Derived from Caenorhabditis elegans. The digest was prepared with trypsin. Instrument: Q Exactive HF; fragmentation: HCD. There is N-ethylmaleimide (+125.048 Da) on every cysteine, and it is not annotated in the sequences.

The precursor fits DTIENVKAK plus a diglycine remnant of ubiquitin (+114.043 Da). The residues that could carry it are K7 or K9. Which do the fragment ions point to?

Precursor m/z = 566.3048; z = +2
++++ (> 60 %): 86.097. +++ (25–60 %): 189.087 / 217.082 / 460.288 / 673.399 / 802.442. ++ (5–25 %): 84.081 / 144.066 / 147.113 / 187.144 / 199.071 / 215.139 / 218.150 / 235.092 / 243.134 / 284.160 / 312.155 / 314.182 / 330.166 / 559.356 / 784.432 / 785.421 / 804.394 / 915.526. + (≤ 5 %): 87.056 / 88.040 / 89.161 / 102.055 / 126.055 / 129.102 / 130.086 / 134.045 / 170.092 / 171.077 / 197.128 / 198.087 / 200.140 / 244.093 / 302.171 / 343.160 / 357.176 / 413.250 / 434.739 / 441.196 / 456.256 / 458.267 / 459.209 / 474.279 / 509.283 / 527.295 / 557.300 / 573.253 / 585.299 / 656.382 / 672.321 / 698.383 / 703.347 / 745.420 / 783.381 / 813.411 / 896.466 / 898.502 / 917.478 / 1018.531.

Localized to K7: DTIENVK[GG]AK. The assignment to K7 agrees with y1 at 147.113 and y2 at 218.150, while the assignment to K9 does not.

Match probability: 99%
Peak annotations: 84.081 is K-NH3 immonium; 86.097 is L/I immonium; 87.056 is N immonium; 88.040 is a1; 102.055 is E immonium; 129.102 is y1-H2O; 130.086 is y1-NH3; 147.113 is y1; 187.144 is internal TI-CO; 189.087 is a2; 197.128 is internal TI-H2O; 199.071 is b2-H2O; 200.140 is y2-H2O; 215.139 is internal TI; 217.082 is b2; 218.150 is y2; 243.134 is internal IE; 244.093 is internal EN; 302.171 is a3; 312.155 is b3-H2O; 314.182 is internal K[GG]A; 330.166 is b3; 343.160 is internal ENV; 357.176 is internal IEN; 413.250 is internal VK[GG]A; 441.196 is b4-H2O; 456.256 is internal NVK[GG]; 458.267 is y7++; 459.209 is b4; 460.288 is y3; 527.295 is internal NVK[GG]A; 557.300 is precursor-H2O++; 559.356 is y4; 573.253 is b5; 585.299 is internal ENVK[GG]; 672.321 is b6; 673.399 is y5; 784.432 is y6-H2O; 785.421 is y6-NH3; 802.442 is y6; 898.502 is y7-NH3; 915.526 is y7